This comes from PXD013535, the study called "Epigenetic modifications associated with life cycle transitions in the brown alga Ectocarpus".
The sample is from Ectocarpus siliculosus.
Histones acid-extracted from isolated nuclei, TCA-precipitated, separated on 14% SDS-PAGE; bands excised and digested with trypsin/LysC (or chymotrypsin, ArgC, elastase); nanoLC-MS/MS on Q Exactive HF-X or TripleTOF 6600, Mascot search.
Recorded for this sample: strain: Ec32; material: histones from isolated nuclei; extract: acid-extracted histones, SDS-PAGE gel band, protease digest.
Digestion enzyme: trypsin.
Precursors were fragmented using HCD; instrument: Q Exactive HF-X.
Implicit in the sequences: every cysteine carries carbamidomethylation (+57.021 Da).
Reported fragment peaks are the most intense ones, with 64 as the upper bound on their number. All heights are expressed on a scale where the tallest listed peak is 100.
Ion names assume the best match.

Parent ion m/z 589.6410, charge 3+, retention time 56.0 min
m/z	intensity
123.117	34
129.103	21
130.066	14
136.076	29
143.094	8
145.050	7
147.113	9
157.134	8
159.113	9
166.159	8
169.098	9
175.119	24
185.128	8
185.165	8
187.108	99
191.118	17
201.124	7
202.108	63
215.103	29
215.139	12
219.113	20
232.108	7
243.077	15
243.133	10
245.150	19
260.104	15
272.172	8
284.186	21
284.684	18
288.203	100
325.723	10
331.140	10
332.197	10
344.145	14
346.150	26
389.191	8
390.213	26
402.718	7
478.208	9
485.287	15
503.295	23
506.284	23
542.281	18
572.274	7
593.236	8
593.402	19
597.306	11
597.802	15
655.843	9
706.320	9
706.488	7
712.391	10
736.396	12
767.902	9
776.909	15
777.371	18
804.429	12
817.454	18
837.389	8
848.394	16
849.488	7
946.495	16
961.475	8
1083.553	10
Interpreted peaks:
* 175.119 = y1
* 187.108 = a2
* 215.103 = b2
* 344.145 = b3
* 390.213 = y4
* 485.287 = y5-H2O
* 503.295 = y5
* 542.281 = y11++
* 597.306 = y12-H2O++
* 597.802 = y12-NH3++
* 655.843 = y13++
* 712.391 = y14++
* 767.902 = y15-H2O++
* 776.909 = y15++
* 817.454 = y9
* 946.495 = y10
* 1083.553 = y11
Rank 1: DVELVQHEGGSILGSAR, probability 99%
Modified residues: none
Formula: C74H123N23O27
Precursor mass error: +3.0 ppm
Bond coverage: 9 of 16
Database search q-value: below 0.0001
Protein's organism: Ectocarpus siliculosus
Order taken from the database: D1-V2, V5-Q6, G9-I12, G14-A16